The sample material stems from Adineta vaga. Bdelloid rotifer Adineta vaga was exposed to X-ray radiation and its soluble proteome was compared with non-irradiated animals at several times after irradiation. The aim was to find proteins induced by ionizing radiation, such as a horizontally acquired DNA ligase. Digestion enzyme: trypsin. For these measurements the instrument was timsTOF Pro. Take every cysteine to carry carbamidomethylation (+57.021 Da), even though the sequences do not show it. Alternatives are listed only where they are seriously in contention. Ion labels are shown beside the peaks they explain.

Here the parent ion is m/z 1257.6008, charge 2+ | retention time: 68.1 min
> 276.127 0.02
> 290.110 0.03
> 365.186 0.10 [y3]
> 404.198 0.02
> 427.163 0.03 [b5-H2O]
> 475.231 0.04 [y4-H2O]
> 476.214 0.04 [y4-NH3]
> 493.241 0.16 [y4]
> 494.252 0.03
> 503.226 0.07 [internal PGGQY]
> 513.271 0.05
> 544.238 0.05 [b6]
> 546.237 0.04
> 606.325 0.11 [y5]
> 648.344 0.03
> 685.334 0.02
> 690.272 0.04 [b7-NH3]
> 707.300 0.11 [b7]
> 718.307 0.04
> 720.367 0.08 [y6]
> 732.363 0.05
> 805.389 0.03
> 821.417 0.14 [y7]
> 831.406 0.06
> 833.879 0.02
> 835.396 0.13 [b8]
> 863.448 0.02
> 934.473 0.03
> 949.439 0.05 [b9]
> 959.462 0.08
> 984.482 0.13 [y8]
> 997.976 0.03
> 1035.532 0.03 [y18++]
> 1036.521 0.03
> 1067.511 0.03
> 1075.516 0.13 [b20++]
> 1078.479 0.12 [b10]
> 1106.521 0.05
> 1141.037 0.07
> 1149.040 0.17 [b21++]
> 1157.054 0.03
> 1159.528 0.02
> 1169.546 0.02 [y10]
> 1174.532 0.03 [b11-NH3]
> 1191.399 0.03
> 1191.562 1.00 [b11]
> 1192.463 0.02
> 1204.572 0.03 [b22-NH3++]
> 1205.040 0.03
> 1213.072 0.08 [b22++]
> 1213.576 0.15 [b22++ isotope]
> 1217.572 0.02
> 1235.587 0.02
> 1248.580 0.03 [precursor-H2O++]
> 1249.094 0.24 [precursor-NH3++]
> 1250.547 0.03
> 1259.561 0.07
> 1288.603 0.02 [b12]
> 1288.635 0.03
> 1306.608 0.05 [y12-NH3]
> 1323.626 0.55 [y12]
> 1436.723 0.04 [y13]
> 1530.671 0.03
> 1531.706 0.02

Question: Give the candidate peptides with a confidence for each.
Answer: SGNADVYKNEIPGGQYTNLQFQA
Estimated probability: 99%

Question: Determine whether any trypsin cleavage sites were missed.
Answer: Number missed: 1, directly after K8.

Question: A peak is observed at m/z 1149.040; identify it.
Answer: The signal at m/z 1149.040 corresponds to b21++, namely the first 21 residues (SGNADVYKNEIPGGQYTNLQF), charge 2+.

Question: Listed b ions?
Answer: b6, b7, b8, b9, b10, b11, b12, b20, b21 and b22.

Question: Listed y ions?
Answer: y3, y4, y5, y6, y7, y8, y10, y12, y13 and y18.